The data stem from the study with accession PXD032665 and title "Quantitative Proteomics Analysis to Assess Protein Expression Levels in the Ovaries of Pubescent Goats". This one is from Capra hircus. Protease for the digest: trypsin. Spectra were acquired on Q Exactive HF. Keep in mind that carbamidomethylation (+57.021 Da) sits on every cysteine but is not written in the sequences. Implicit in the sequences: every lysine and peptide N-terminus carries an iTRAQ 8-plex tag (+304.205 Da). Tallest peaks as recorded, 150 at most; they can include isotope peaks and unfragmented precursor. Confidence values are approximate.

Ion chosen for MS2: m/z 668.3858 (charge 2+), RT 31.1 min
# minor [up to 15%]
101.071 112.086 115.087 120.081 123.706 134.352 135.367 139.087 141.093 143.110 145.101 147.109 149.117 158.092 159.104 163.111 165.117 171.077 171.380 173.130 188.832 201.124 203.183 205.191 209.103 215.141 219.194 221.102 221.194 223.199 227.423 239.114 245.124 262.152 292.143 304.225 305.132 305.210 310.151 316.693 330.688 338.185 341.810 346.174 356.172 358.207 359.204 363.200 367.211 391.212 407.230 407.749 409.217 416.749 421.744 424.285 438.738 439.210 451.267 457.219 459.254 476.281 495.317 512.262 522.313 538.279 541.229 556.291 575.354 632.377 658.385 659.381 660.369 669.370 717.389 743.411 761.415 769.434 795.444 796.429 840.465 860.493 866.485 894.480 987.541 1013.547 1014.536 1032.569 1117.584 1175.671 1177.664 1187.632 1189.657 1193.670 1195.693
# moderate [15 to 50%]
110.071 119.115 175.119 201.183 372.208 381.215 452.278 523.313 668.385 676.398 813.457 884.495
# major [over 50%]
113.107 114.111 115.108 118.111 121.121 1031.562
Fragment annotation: 175.119 y1; 262.152 y2; 363.200 y3; 476.281 y4; 575.354 y5; 676.398 y6; 813.457 y7; 407.230 y7 2+; 884.495 y8; 452.278 b1; 523.313 b2; 660.369 b3; 761.415 b4; 381.215 b4 2+; 860.493 b5; 158.092 y1-NH3; 245.124 y2-NH3; 346.174 y3-NH3; 459.254 y4-NH3; 658.385 y6-H2O; 795.444 y7-H2O; 796.429 y7-NH3; 866.485 y8-H2O; 743.411 b4-H2O; 372.208 b4-H2O 2+; 421.744 b5-H2O 2+; 424.285 a1; 495.317 a2; 632.377 a3; 668.385 p 2+; 173.130 internal TV-CO; 201.124 internal TV; 209.103 internal AH; 215.141 internal IT; 221.102 internal HT-H2O; 239.114 internal HT; 292.143 internal AHT-H2O; 310.151 internal AHT; 338.185 internal HTV; 409.217 internal AHTV; 451.267 internal HTVI; 110.071 immonium H; 112.086 immonium R-NH3; 305.210 intact tag; 113.107 tag reporter; 114.111 tag reporter; 115.108 tag reporter; 118.111 tag reporter; 119.115 tag reporter; 121.121 tag reporter
Potential peptides:
1) FAHTVITSR - 99%
Modifications: only the fixed ones
Molecular formula: C53[13C]7H98N17[15N]O16
Calculated mass: 1334.7613 Da
Precursor mass error: -3.2 ppm
Explained intensity: 66%
Bond coverage: 8 of 8
Order not fixed by the main ion series: none